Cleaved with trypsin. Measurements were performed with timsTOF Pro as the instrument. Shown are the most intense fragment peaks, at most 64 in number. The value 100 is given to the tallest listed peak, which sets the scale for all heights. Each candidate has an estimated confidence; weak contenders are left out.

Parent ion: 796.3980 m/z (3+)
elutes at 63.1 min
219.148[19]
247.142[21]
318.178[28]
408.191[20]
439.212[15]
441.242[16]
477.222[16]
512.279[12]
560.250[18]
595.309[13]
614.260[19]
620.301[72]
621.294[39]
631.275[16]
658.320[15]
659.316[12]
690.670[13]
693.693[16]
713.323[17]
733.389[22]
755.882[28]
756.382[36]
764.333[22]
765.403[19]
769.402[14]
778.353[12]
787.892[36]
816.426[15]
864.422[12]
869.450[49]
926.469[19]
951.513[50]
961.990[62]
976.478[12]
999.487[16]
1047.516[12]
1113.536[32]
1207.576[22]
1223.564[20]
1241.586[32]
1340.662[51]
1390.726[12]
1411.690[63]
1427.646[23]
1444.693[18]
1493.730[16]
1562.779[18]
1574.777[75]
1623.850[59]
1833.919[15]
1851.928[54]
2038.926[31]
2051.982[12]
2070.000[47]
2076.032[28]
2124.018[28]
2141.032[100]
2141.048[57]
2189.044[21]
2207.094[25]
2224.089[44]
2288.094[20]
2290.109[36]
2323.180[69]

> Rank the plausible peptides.
VFAM[+15.9949]ANNLVAVQNEHIC[+57.0215]EAIK
Match probability: 99%

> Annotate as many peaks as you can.
a2 at 219.148 | b2 at 247.142 | b3 at 318.178 | NNLV internal at 441.242 | y5 at 620.301 | y10++ at 621.294 | y18+++ at 690.670 | y6 at 733.389 | y13++ at 755.882 | y13++ M+1 at 756.382 | b7 at 764.333 | y15++ at 869.450 | y16++ at 926.469 | y17++ at 961.990 | b9 at 976.478 | y8 at 999.487 | b10 at 1047.516 | y9 at 1113.536 | y10-H2O at 1223.564 | y10 at 1241.586 | y11 at 1340.662 | y12 at 1411.690 | y13-NH3 at 1493.730 | y14 at 1623.850 | y16-H2O at 1833.919 | y16 at 1851.928 | b18-H2O at 2038.926 | y18-H2O at 2051.982 | y18 at 2070.000 | y19-NH3 at 2124.018 | y19 at 2141.048 | y20 at 2288.094